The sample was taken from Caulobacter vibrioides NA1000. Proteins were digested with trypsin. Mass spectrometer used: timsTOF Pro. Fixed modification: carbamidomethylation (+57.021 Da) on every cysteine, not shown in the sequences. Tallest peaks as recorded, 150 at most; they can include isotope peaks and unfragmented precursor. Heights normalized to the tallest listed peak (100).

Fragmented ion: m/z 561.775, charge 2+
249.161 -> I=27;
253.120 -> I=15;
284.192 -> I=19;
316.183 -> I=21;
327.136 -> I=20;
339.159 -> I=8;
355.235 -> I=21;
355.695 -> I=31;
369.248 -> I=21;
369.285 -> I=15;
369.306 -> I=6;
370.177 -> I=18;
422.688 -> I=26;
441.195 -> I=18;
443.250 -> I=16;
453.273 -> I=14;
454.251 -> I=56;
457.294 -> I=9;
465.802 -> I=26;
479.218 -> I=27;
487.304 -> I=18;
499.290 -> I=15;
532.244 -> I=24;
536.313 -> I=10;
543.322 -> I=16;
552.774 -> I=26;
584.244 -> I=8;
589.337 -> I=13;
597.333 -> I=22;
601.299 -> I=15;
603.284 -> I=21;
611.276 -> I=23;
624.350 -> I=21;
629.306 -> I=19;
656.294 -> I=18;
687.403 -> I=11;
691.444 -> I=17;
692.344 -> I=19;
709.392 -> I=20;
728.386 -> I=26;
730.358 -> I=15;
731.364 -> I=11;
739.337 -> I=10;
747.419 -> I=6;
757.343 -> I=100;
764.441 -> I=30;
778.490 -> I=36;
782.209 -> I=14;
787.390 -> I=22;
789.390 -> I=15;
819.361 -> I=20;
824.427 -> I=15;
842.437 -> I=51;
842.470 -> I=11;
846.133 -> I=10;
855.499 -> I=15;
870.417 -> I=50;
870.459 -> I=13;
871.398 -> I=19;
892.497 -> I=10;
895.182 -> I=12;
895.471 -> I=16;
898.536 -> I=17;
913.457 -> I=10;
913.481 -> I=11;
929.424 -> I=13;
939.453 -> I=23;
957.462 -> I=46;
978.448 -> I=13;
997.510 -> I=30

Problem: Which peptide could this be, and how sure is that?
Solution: DDQRLELSF
Probability: 98%
Other possibilities: none

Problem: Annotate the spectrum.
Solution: 253.120 (y_2+), 370.177 (b_6-H2O++), 443.250 (int LELS), 552.774 (prec-H2O++), 611.276 (b_5-NH3+), 739.337 (b_6-H2O+), 747.419 (y_6-NH3+), 757.343 (b_6+), 764.441 (y_6+), 842.437 (a_7+), 870.417 (b_7+), 892.497 (y_7+), 939.453 (b_8-H2O+), 957.462 (b_8+)

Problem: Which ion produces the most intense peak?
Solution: The ion at m/z 757.343 is b_6+, corresponding to the first 6 residues (DDQRLE), charge 1+.

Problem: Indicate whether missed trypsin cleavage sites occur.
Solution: 1, on the C-terminal side of R4.

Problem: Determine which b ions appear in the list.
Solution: b6, b7 and b8.